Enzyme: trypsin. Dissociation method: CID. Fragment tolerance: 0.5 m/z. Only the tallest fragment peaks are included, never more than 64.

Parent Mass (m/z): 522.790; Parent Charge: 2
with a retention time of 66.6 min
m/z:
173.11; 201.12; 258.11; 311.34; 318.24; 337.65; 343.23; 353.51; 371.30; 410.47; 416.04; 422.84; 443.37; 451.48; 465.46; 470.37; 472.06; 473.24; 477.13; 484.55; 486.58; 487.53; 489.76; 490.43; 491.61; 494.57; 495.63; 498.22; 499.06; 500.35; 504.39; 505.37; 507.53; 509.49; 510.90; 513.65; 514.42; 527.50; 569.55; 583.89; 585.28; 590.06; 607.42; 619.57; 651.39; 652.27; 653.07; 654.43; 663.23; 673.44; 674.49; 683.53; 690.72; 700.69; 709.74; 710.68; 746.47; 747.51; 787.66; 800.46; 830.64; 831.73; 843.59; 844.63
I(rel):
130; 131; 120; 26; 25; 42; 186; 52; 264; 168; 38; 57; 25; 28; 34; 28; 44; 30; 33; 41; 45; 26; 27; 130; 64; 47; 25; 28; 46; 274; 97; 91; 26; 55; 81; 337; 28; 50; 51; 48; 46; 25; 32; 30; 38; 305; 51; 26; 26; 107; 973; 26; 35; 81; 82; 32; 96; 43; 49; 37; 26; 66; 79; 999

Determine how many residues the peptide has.
Number of residues: 10.

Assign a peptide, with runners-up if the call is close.
TVGIFPTGSR(+10.01) (prob. 98%)

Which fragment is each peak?
844.63 y8, 674.49 y6, 513.65 prec-H2O++, 500.35 b5-H2O, 371.30 b4, 343.23 a4, 201.12 b2, 490.43 a5, 173.11 a2, 258.11 b3

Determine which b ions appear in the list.
b2, b3 and b4.

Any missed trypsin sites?
The peptide contains none.